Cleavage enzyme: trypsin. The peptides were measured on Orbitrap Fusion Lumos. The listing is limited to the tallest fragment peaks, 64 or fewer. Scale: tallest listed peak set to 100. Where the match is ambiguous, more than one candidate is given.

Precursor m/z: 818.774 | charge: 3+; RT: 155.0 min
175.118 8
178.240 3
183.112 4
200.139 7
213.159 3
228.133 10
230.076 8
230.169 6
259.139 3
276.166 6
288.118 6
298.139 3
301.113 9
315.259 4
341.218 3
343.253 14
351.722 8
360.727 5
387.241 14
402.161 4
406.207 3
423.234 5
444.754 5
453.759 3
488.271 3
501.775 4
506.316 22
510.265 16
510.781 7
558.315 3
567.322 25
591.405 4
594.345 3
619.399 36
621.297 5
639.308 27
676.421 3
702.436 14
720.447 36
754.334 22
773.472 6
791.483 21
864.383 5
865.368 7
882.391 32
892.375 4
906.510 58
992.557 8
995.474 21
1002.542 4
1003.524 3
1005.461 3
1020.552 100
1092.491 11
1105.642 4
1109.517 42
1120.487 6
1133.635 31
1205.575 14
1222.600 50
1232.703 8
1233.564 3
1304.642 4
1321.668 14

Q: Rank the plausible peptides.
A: (tmt)-IYLTADNLVLNLQDESFTR, confident

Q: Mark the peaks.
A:
175.118	y(1)
200.139	internal-NL-CO
213.159	internal-LV
228.133	internal-NL
230.076	internal-DN
230.169	cleaved tag
259.139	y(2)-NH3
276.166	y(2)
288.118	internal-TAD
301.113	internal-ADN
315.259	a(1)
341.218	internal-LNL
343.253	b(1)
402.161	internal-TADN
406.207	y(3)-NH3
423.234	y(3)
506.316	b(2)
510.265	y(4)
591.405	a(3)
619.399	b(3)
621.297	y(5)-H2O
639.308	y(5)
702.436	b(4)-H2O
720.447	b(4)
754.334	y(6)
773.472	b(5)-H2O
791.483	b(5)
864.383	y(7)-H2O
865.368	y(7)-NH3
882.391	y(7)
906.510	b(6)
992.557	a(7)
995.474	y(8)
1002.542	b(7)-H2O
1003.524	b(7)-NH3
1020.552	b(7)
1092.491	y(9)-NH3
1105.642	a(8)
1109.517	y(9)
1133.635	b(8)
1205.575	y(10)-NH3
1222.600	y(10)
1232.703	b(9)
1304.642	y(11)-NH3
1321.668	y(11)